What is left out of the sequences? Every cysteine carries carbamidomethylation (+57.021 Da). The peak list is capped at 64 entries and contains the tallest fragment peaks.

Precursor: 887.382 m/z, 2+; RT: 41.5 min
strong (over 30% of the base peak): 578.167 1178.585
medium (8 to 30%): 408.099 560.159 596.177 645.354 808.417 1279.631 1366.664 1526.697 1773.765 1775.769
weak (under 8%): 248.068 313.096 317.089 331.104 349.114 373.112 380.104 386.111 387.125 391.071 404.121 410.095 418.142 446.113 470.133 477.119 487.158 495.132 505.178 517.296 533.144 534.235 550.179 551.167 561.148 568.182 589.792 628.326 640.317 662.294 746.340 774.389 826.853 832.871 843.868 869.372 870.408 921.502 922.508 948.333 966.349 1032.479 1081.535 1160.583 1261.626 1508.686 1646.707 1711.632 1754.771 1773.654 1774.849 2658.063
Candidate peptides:
1. SCCSTPCLYQEQLK [confident, 99%]
Mods: only the fixed ones | Formula: C72H116N20O26S3 | Theoretical neutral mass: 1772.7532 Da | Intensity explained: 76% | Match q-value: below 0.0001 | Neutral mass: 1772.749 Da
Peak identities: 248.068 [b2] | 331.104 [int CST-H2O] | 349.114 [int CST] | 380.104 [a3] | 408.099 [b3] | 477.119 [b4-H2O] | 495.132 [b4] | 517.296 [y4] | 534.235 [int PCLY] | 568.182 [a5] | 578.167 [b5-H2O] | 589.792 [y9^2+] | 596.177 [b5] | 628.326 [y5-NH3] | 640.317 [y10^2+] | 645.354 [y5] | 662.294 [int PCLYQ] | 808.417 [y6] | 843.868 [y13^2+] | 921.502 [y7] | 922.508 [y7 13C] | 948.333 [b8-H2O] | 966.349 [b8] | 1081.535 [y8] | 1160.583 [y9-H2O] | 1178.585 [y9] | 1261.626 [y10-H2O] | 1279.631 [y10] | 1366.664 [y11] | 1508.686 [y12-H2O] | 1526.697 [y12] | 1773.765 [parent]

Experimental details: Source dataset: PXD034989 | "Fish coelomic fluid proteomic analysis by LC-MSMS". Cleavage enzyme: trypsin. The instrument was timsTOF Pro.